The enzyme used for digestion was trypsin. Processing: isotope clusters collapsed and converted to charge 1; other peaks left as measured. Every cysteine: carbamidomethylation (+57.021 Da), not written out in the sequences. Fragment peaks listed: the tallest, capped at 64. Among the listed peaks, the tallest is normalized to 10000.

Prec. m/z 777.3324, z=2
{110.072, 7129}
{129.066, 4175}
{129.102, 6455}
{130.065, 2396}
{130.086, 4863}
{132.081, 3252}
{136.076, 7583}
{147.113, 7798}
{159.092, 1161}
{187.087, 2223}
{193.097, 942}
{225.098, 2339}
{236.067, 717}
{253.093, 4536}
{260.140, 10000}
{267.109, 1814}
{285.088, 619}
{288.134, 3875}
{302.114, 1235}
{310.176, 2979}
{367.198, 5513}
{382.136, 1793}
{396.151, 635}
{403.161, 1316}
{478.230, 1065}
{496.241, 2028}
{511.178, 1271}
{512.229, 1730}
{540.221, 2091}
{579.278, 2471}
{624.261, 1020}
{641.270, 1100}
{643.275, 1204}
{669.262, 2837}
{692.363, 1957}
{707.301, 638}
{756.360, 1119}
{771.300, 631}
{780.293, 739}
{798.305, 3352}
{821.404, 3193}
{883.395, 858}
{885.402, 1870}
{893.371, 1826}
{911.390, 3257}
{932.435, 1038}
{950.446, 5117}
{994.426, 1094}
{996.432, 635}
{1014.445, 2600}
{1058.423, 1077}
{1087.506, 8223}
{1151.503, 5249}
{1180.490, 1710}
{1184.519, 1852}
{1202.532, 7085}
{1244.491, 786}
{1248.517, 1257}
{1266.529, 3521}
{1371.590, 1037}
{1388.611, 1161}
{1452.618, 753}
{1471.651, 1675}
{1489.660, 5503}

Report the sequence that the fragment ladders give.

A precursor at m/z 777.3324 with charge 2+ means a neutral mass of 1552.650 Da.

y series | from C-terminus | start H2O + H+ (19.018):
y1 147.113: +128.095 = K
y2 310.176: +163.063 = Y
y3 367.198: +57.022 = G
y4 496.241: +129.043 = E
y5 643.275: +147.034 = M(+15.99)
y6 756.360: +113.085 = L/I
y7 885.402: +129.042 = E
y8 1014.445: +129.043 = E
y9 1151.503: +137.058 = H
y10 1266.529: +115.026 = D
y11 1452.618: +186.089 = W
Gap between the last y ion and the whole peptide (MH+): 101.04 = T

b ladder from the N-terminus, baseline proton = 1.007:
b2 288.134: +287.127 = tentatively M + R, or T + W, order unknown
b3 403.161: +115.027 = D
b4 540.221: +137.060 = H
b5 669.262: +129.041 = E
b6 798.305: +129.043 = E
b7 911.390: +113.085 = L/I
b8 1058.423: +147.033 = M(+15.99)
b? 1244.491: +186.068 = tentatively W, or A + D, or E + G, order unknown
Step from the final b ion to the whole peptide (MH+ - H2O): 291.16 = tentatively K + Y, order unknown

For the matched peptide, TWDHEELM(ox)EGYK, the calculated mass is 1552.650 Da. The ladders do not distinguish L from I.

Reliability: confident
Interpreted peaks: 110.072 is H immonium; 129.102 is y1-18; 130.086 is y1-17; 136.076 is Y immonium; 147.113 is y1; 159.092 is W immonium; 225.098 is DH-28 internal; 253.093 is DH internal; 260.140 is a2; 267.109 is HE internal; 288.134 is b2; 302.114 is WD internal; 310.176 is y2; 367.198 is y3; 382.136 is DHE internal; 396.151 is HEE internal; 403.161 is b3; 478.230 is y4-18; 496.241 is y4; 511.178 is DHEE internal; 512.229 is a4; 540.221 is b4; 579.278 is y5-64; 641.270 is a5; 643.275 is y5; 669.262 is b5; 692.363 is y6-64; 756.360 is y6; 780.293 is b6-18; 798.305 is b6; 821.404 is y7-64; 883.395 is a7; 885.402 is y7; 893.371 is b7-18; 911.390 is b7; 950.446 is y8-64; 994.426 is b8-64; 996.432 is y8-18; 1014.445 is y8; 1058.423 is b8; 1087.506 is y9-64; 1151.503 is y9; 1180.490 is b10-64; 1202.532 is y10-64; 1244.491 is b10; 1248.517 is y10-18; 1266.529 is y10; 1388.611 is y11-64; 1452.618 is y11